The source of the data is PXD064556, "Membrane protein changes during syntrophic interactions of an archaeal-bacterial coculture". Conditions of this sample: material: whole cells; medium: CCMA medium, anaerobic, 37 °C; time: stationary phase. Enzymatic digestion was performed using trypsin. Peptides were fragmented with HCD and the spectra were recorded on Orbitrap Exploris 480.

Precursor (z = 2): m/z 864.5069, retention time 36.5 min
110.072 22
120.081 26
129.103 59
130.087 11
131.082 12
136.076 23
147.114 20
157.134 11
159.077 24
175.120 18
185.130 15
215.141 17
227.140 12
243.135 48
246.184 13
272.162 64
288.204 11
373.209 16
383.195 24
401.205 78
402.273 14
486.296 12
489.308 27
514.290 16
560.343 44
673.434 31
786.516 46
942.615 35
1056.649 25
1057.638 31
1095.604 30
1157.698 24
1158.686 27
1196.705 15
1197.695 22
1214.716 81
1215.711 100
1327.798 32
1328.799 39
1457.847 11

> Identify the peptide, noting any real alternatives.
SALELGTNGVLLASGVVK 99%

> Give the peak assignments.
| m/z | ion |
|---|---|
| 129.103 | y1-H2O |
| 130.087 | y1-NH3 |
| 131.082 | a2 |
| 147.114 | y1 |
| 157.134 | internal AL-CO |
| 159.077 | b2 |
| 185.130 | internal AL |
| 215.141 | internal LE-CO |
| 243.135 | internal LE |
| 246.184 | y2 |
| 272.162 | b3 |
| 373.209 | a4 |
| 383.195 | b4-H2O |
| 401.205 | b4 |
| 402.273 | y4 |
| 486.296 | a5 |
| 489.308 | y5 |
| 514.290 | b5 |
| 560.343 | y6 |
| 673.434 | y7 |
| 786.516 | y8 |
| 942.615 | y10 |
| 1056.649 | y11 |
| 1157.698 | y12 |
| 1196.705 | y13-H2O |
| 1197.695 | y13-NH3 |
| 1214.716 | y13 |
| 1215.711 | y13 M+1 |
| 1327.798 | y14 |
| 1328.799 | y14 M+1 |